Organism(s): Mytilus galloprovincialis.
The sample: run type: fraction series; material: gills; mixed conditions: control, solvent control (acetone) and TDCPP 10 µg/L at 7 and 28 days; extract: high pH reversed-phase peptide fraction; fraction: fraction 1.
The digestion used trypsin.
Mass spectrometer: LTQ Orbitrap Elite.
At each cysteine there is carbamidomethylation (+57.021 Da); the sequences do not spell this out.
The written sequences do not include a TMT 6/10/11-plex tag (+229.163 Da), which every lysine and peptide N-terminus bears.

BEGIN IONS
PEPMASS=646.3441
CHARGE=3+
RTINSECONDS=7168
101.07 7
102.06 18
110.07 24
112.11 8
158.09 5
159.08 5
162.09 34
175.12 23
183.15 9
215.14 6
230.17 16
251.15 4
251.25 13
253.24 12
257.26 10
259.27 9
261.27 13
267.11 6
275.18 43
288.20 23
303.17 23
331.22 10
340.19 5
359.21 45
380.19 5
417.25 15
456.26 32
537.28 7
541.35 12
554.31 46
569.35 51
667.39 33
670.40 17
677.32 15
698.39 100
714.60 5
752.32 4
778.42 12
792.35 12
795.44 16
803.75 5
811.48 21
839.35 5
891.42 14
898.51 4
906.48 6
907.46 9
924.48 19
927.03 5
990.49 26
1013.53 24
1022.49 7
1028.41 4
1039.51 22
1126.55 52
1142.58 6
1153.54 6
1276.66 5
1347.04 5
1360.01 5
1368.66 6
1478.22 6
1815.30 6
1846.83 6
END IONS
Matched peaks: 175.12 (y1 +R), 288.20 (y2 +L), 417.25 (y3 +E), 554.31 (y4 +H), 667.39 (y5 +L), 795.44 (y6 +Q), 924.48 (y7 +E), 1039.51 (y8 +D), 1126.55 (y9 +S), 359.21 (b1 +E), 456.26 (b2 +P), 569.35 (b3 +I), 698.39 (b4 +E), 811.48 (b5 +L), 898.51 (b6 +S), 1013.53 (b7 +D), 1142.58 (b8 +E), 158.09 (y1-17), 537.28 (y4-17), 778.42 (y6-17), 906.48 (y7-18), 907.46 (y7-17), 1022.49 (y8-17), 331.22 (a1), 541.35 (a3), 670.40 (a4), 251.15 (internal LH), 267.11 (internal HE), 340.19 (internal PIE), 380.19 (internal LHE), 101.07 (imm(Q)), 102.06 (imm(E)), 110.07 (imm(H)), 230.17 (tag ion)
Possible sequences: {"EPIELSDEQLHELR": "99%"}
Modifications: only the fixed ones
Formula: C81[13C]4H138N21[15N]O29
Calculated mass: 1936.0105 Da
Precursor mass error: +0.0 ppm
Explained intensity: 68%
Backbone bonds with an ion: 13 of 13
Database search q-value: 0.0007
Protein match: Carbonic anhydrase (MGAL_10B056344, A0A8B6EJ38)
Location: 213-226
Species: Mytilus galloprovincialis